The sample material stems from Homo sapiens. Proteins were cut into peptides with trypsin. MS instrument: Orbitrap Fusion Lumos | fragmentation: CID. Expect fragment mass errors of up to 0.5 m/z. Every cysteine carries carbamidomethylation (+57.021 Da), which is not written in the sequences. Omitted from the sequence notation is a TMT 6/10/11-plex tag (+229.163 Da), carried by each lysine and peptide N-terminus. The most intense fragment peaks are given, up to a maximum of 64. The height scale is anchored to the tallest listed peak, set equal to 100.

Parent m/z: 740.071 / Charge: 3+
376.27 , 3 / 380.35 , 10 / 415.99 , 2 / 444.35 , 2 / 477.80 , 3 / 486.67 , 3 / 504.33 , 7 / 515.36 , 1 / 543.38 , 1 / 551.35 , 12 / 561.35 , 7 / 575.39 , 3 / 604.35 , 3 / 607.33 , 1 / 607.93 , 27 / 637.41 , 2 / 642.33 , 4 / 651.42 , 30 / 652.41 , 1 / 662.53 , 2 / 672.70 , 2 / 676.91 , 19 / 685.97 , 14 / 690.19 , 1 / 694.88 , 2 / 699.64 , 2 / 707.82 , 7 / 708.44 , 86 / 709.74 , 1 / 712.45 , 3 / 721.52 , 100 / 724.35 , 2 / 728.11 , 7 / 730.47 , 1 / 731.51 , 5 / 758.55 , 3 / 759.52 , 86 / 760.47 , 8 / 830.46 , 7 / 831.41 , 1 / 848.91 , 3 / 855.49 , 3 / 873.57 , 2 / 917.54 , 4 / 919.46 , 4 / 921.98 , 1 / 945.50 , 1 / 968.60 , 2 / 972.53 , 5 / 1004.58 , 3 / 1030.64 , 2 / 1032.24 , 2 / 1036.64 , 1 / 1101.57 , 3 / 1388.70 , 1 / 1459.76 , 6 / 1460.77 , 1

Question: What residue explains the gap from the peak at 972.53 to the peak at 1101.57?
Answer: Here the gap is 129.04, a match for glutamate (E) with its residue mass of 129.04.

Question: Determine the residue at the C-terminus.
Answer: K (lysine).

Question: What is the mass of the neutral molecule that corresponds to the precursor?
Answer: M = (m/z − 1.00728) × 3 = 2217.191 Da.

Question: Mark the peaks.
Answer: b13-H2O++ (721.52); y5 (759.52); b11++ (651.42); b10++ (607.93); b12-H2O++ (685.97); b9++ (551.35); y5++ (380.35); y5 13C (760.47); y6 (830.46); y2 (504.33); b13 (1459.76); b8 (972.53); y7 (917.54); b11-H2O++ (642.33); b4 (604.35); b7-H2O (855.49); y3 (575.39); b16-H2O++ (848.91); b9 (1101.57); y8 (1004.58); y4 (662.53); y6++ (415.99); y6 13C (831.41); b12 (1388.70); b13 13C (1460.77)

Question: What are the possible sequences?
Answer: SSEAPATVELSSAPSAQK (prob. 99%)

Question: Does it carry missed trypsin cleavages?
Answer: None present.

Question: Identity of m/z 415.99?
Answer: Ion: y6++. m/z: 415.99. Corresponds to the last 6 residues (APSAQK), charge 2+.